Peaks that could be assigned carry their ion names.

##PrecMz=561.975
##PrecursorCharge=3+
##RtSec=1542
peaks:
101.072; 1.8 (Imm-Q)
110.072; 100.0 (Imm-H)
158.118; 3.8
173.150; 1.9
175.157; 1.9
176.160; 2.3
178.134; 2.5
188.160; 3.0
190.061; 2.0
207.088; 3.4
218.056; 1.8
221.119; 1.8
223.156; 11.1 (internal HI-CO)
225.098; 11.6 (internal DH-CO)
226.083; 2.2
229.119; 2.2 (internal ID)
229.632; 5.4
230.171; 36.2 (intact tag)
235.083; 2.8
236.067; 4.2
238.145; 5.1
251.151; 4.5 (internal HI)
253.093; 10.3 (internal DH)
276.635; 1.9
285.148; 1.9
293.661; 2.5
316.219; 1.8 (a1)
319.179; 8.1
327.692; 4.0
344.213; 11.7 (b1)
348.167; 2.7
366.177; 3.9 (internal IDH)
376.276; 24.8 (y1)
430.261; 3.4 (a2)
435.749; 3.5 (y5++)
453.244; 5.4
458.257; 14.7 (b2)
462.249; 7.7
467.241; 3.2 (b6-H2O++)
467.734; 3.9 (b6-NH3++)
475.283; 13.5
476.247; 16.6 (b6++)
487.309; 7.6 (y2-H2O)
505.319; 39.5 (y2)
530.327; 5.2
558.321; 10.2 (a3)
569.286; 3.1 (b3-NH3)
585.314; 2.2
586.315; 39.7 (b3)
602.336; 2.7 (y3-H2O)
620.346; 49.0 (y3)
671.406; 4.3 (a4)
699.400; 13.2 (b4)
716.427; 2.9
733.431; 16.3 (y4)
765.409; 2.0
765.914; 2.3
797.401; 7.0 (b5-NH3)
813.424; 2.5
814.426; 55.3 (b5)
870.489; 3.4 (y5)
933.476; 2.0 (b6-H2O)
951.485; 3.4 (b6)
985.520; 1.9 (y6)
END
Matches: {"[TMT6plex]-NNQIDHIDEK[TMT6plex]": 0.99}
Chemical formula: C66[13C]8H120N18[15N]2O24
Calculated mass: 1682.8993 Da
Intensity explained: 83%
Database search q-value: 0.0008
From protein: Lumican (Lum, P51885)
Protein positions: 75-84
Species: Mus musculus
Measured neutral mass: 1682.903 Da
Order not shown by the fragments: none

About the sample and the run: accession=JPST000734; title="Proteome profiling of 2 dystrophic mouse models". Biological source: Mus musculus. Sample conditions: strain: C57BL/6 background; material: tibialis anterior muscle; health: mixed: healthy and Duchenne muscular dystrophy models; time: 16 weeks of age; multiplexed genotypes: wild type, mdx, mdx52 (3 mice each); fraction: IEF fraction 56. enzyme=trypsin. Acquisition details: instrument Q Exactive, fragmentation HCD.